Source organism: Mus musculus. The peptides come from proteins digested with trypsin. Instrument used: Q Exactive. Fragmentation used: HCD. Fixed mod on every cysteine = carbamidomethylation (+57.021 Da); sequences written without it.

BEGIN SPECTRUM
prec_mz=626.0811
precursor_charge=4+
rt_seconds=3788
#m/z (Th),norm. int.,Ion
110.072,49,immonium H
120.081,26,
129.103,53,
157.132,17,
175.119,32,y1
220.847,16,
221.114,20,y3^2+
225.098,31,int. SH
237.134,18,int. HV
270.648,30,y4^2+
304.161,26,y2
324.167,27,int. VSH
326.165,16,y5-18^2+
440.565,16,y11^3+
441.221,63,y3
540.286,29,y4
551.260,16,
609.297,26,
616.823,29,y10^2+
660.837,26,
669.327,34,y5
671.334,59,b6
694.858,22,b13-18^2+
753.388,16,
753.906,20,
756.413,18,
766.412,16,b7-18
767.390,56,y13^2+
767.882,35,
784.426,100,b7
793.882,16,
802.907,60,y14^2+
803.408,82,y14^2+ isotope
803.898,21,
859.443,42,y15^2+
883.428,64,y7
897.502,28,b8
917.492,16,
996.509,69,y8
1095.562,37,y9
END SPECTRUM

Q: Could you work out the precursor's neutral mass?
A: Computed: 2500.295 Da. Method: (m/z − 1.00728) × 4.

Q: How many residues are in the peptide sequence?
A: Residue count: 22.

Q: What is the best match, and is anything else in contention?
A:
#1 KLQEDGLLADVSHVIVDEVHER, almost certain, 99%